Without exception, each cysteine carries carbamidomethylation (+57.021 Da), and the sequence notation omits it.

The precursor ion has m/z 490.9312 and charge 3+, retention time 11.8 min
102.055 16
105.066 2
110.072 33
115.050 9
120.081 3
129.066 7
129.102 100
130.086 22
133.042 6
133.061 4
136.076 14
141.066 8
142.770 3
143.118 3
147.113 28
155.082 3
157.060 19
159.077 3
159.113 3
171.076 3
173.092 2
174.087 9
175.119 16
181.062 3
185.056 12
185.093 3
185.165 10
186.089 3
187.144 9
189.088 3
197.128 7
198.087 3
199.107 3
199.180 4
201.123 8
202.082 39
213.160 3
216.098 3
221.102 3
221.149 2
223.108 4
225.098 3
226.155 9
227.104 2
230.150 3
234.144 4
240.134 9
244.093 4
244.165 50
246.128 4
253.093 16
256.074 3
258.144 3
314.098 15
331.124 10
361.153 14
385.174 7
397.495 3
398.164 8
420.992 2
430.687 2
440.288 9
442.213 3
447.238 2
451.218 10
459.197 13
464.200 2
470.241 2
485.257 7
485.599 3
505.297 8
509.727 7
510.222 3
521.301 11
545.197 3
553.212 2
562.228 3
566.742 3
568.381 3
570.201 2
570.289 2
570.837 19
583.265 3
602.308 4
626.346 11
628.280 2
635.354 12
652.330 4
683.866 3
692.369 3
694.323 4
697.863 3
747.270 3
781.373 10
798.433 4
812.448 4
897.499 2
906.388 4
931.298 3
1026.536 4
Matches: {"SNEVTKEDKPVPK": "99%"}
Mods: none
Precursor error: -0.5 ppm
Explained intensity: 48%
Bonds covered: 9 of 12
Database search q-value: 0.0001
Protein's organism: Giardia intestinalis
Neutral mass: 1469.772 Da
Interpreted peaks: 129.102 -> y1-H2O+ | 244.165 -> y2+ | 202.082 -> b2+ | 147.113 -> y1+ | 130.086 -> y1-NH3+ | 570.837 -> y10++ | 102.055 -> imm E | 314.098 -> b3-NH3+ | 185.056 -> b2-NH3+ | 635.354 -> y11++ | 626.346 -> y11-H2O++ | 521.301 -> y9++ | 331.124 -> b3+ | 226.155 -> y2-H2O+ | 440.288 -> y4+ | 174.087 -> a2+ | 485.257 -> parent-NH3+++ | 812.448 -> y7+ | 568.381 -> y5+ | 692.369 -> y12++ | 683.866 -> y12-NH3++

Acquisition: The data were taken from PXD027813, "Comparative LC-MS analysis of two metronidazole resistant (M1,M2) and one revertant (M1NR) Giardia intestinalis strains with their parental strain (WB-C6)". The biological source of the sample is Giardia lamblia ATCC 50803. Proteomic comparison of two UV-mutagenesis-derived, in vitro selected metronidazole-resistant Giardia intestinalis lines (M1, M2) and a spontaneous sensitive revertant (M1NR) with their parental line WB-C6, to find changes underlying metronidazole resistance. Four replicates per line were grown without metronidazole; M1 was also grown with 20 µM metronidazole. Sample details: material: trophozoite cells; medium: TYI-S-33; strain: WB-C6; genotype: parental, metronidazole sensitive. Protease: trypsin. The instrument was Q Exactive Plus, and the fragmentation method was HCD.